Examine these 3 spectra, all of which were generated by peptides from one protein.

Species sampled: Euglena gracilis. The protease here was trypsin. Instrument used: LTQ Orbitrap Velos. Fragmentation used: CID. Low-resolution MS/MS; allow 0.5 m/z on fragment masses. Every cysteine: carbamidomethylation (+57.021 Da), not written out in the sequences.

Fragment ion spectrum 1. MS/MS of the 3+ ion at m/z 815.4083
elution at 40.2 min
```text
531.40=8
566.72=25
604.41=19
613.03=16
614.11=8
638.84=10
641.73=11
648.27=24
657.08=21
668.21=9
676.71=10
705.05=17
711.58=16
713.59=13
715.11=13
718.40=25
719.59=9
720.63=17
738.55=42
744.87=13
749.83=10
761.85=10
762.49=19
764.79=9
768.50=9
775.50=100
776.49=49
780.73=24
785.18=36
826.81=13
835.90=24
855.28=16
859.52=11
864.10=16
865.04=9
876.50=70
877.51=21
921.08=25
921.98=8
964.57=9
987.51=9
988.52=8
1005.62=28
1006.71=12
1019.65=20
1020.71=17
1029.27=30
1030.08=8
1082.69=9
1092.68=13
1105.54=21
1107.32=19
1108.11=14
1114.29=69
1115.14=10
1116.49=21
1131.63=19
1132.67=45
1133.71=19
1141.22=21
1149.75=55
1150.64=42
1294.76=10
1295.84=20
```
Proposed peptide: AAAPSGNHVTILYGSETGNSEGLAK, 99%
Interpreted peaks:
```text
531.40=8 [unknown]
566.72=25 [unknown]
604.41=19 [y6]
613.03=16 [unknown]
614.11=8 [unknown]
638.84=10 [unknown]
641.73=11 [unknown]
648.27=24 [unknown]
657.08=21 [y13++]
668.21=9 [unknown]
676.71=10 [unknown]
705.05=17 [unknown]
711.58=16 [b15-H2O++]
713.59=13 [y14++]
715.11=13 [unknown]
718.40=25 [y7]
719.59=9 [y7 13C]
720.63=17 [b15++]
738.55=42 [unknown]
744.87=13 [unknown]
749.83=10 [unknown]
761.85=10 [unknown]
762.49=19 [unknown]
764.79=9 [unknown]
768.50=9 [unknown]
775.50=100 [y8]
776.49=49 [y8 13C]
780.73=24 [unknown]
785.18=36 [b16++]
826.81=13 [unknown]
835.90=24 [unknown]
855.28=16 [unknown]
859.52=11 [y9-NH3]
864.10=16 [b18++]
865.04=9 [unknown]
876.50=70 [y9]
877.51=21 [y9 13C]
921.08=25 [b19++]
921.98=8 [unknown]
964.57=9 [b20++]
987.51=9 [unknown]
988.52=8 [unknown]
1005.62=28 [y10]
1006.71=12 [y10 13C]
1019.65=20 [b11]
1020.71=17 [unknown]
1029.27=30 [b21++]
1030.08=8 [unknown]
1082.69=9 [unknown]
1092.68=13 [y11]
1105.54=21 [unknown]
1107.32=19 [unknown]
1108.11=14 [unknown]
1114.29=69 [b23++]
1115.14=10 [unknown]
1116.49=21 [unknown]
1131.63=19 [unknown]
1132.67=45 [b12]
1133.71=19 [b12 13C]
1141.22=21 [unknown]
1149.75=55 [b24++ or y12]
1150.64=42 [unknown]
1294.76=10 [unknown]
1295.84=20 [b13]
```

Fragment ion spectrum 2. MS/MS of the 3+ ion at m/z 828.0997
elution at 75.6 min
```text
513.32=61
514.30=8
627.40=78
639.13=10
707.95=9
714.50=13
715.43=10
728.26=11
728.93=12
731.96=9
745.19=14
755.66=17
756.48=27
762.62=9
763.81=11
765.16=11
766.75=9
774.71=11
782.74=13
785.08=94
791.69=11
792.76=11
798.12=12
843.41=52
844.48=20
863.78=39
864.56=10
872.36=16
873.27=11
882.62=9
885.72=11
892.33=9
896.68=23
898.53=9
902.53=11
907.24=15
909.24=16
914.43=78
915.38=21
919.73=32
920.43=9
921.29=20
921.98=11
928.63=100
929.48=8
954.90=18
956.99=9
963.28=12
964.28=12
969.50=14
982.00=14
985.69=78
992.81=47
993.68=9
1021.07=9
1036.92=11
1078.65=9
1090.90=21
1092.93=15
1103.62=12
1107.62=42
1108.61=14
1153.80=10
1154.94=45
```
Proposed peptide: DFIPEHALAIYANLASENPIQR, 99%
Interpreted peaks:
```text
513.32=61 [y4]
514.30=8 [y4 13C]
627.40=78 [y5]
639.13=10 [unknown]
707.95=9 [unknown]
714.50=13 [unknown]
715.43=10 [unknown]
728.26=11 [unknown]
728.93=12 [unknown]
731.96=9 [unknown]
745.19=14 [y13++]
755.66=17 [unknown]
756.48=27 [y6]
762.62=9 [unknown]
763.81=11 [unknown]
765.16=11 [unknown]
766.75=9 [unknown]
774.71=11 [unknown]
782.74=13 [unknown]
785.08=94 [b14++]
791.69=11 [unknown]
792.76=11 [unknown]
798.12=12 [unknown]
843.41=52 [y7]
844.48=20 [y7 13C]
863.78=39 [b16++ or y16-H2O++]
864.56=10 [unknown]
872.36=16 [unknown]
873.27=11 [unknown]
882.62=9 [unknown]
885.72=11 [unknown]
892.33=9 [unknown]
896.68=23 [unknown]
898.53=9 [unknown]
902.53=11 [unknown]
907.24=15 [unknown]
909.24=16 [unknown]
914.43=78 [y8]
915.38=21 [y8 13C]
919.73=32 [b17-H2O++]
920.43=9 [unknown]
921.29=20 [unknown]
921.98=11 [unknown]
928.63=100 [b17++]
929.48=8 [unknown]
954.90=18 [unknown]
956.99=9 [unknown]
963.28=12 [unknown]
964.28=12 [unknown]
969.50=14 [unknown]
982.00=14 [unknown]
985.69=78 [b18++]
992.81=47 [unknown]
993.68=9 [unknown]
1021.07=9 [unknown]
1036.92=11 [unknown]
1078.65=9 [unknown]
1090.90=21 [unknown]
1092.93=15 [unknown]
1103.62=12 [unknown]
1107.62=42 [b10]
1108.61=14 [b10 13C]
1153.80=10 [unknown]
1154.94=45 [b21++]
```

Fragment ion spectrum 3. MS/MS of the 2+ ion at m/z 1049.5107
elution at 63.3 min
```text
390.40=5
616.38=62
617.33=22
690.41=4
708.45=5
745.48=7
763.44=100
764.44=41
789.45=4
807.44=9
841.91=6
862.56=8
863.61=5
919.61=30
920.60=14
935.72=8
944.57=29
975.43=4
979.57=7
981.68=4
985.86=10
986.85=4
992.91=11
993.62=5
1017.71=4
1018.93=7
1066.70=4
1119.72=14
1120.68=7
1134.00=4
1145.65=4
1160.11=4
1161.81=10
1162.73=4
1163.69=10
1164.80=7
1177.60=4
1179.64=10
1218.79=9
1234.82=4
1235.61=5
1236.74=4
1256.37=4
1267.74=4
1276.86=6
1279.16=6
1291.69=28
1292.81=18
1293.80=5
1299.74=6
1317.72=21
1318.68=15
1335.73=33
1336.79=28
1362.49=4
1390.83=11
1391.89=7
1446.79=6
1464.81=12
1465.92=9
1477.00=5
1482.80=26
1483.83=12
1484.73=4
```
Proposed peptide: TDLSYQVGDSLGVFPENTR, 99%
Interpreted peaks:
```text
390.40=5 [y3]
616.38=62 [y5]
617.33=22 [y5 13C]
690.41=4 [b6-H2O]
708.45=5 [b6]
745.48=7 [y6-H2O]
763.44=100 [y6]
764.44=41 [y6 13C]
789.45=4 [b7-H2O]
807.44=9 [b7]
841.91=6 [unknown]
862.56=8 [y7]
863.61=5 [y7 13C]
919.61=30 [y8]
920.60=14 [y8 13C]
935.72=8 [unknown]
944.57=29 [unknown]
975.43=4 [unknown]
979.57=7 [b9]
981.68=4 [unknown]
985.86=10 [unknown]
986.85=4 [unknown]
992.91=11 [unknown]
993.62=5 [unknown]
1017.71=4 [unknown]
1018.93=7 [unknown]
1066.70=4 [unknown]
1119.72=14 [y10]
1120.68=7 [y10 13C]
1134.00=4 [unknown]
1145.65=4 [unknown]
1160.11=4 [unknown]
1161.81=10 [unknown]
1162.73=4 [unknown]
1163.69=10 [unknown]
1164.80=7 [unknown]
1177.60=4 [unknown]
1179.64=10 [b11]
1218.79=9 [unknown]
1234.82=4 [y11]
1235.61=5 [unknown]
1236.74=4 [unknown]
1256.37=4 [unknown]
1267.74=4 [unknown]
1276.86=6 [unknown]
1279.16=6 [unknown]
1291.69=28 [y12]
1292.81=18 [y12 13C]
1293.80=5 [unknown]
1299.74=6 [unknown]
1317.72=21 [b13-H2O]
1318.68=15 [unknown]
1335.73=33 [b13]
1336.79=28 [b13 13C]
1362.49=4 [unknown]
1390.83=11 [y13]
1391.89=7 [y13 13C]
1446.79=6 [unknown]
1464.81=12 [b14-H2O]
1465.92=9 [b14-H2O 13C]
1477.00=5 [unknown]
1482.80=26 [b14]
1483.83=12 [b14 13C]
1484.73=4 [unknown]
```

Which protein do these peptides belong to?
Pyruvate dehydrogenase [NADP(+)], mitochondrial (PNO, Q94IN5).